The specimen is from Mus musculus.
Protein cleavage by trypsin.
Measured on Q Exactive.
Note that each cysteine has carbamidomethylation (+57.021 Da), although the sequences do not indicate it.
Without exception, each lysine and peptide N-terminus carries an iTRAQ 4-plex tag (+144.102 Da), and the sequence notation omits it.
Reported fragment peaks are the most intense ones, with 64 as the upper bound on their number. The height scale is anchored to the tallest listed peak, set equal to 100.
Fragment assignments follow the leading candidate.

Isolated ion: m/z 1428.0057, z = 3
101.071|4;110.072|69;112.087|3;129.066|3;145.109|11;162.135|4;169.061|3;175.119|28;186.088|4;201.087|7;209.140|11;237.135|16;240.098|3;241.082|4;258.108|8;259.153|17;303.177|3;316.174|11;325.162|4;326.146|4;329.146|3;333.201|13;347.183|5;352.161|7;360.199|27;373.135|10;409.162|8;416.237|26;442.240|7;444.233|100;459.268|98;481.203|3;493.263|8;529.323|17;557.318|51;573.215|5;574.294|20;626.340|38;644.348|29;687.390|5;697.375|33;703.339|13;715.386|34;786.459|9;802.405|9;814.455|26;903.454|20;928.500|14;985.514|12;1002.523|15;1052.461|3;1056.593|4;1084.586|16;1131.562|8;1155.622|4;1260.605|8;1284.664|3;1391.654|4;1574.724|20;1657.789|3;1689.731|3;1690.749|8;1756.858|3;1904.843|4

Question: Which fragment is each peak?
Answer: 101.071 (Q immonium), 110.072 (H immonium), 112.087 (R-NH3 immonium), 145.109 (intact tag), 175.119 (y1), 186.088 (int(GQ)), 201.087 (int(AE)), 209.140 (int(VH-CO)), 237.135 (int(VH)), 240.098 (int(EQ-H2O)), 258.108 (int(EQ)), 259.153 (b1), 303.177 (y2), 316.174 (b2), 329.146 (int(AEQ)), 352.161 (int(DVH)), 360.199 (y3), 373.135 (int(QED)), 416.237 (a3), 442.240 (y4-NH3), 444.233 (b3), 459.268 (y4), 481.203 (int(EDVH)), 529.323 (a4), 557.318 (b4), 574.294 (y5), 626.340 (b5-H2O), 644.348 (b5), 687.390 (a6), 697.375 (b6-H2O), 703.339 (y6), 715.386 (b6), 786.459 (a7), 802.405 (y7), 814.455 (b7), 903.454 (y8), 928.500 (b8), 985.514 (b9), 1002.523 (y9), 1056.593 (a10), 1084.586 (b10), 1131.562 (y10), 1155.622 (b11), 1260.605 (y11), 1284.664 (b12), 1574.724 (y14), 1904.843 (y17)

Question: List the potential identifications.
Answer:
- NGQLSAVNGVAEQEDVHVQEESQDGQEEEVTVEDVGQR | 0.90

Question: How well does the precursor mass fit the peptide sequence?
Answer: The error is +6.8 ppm, given a calculated m/z of 1427.9961.

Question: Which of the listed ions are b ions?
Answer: b1, b2, b3, b4, b5, b6, b7, b8, b9, b10, b11 and b12.

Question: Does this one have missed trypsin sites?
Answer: None were missed.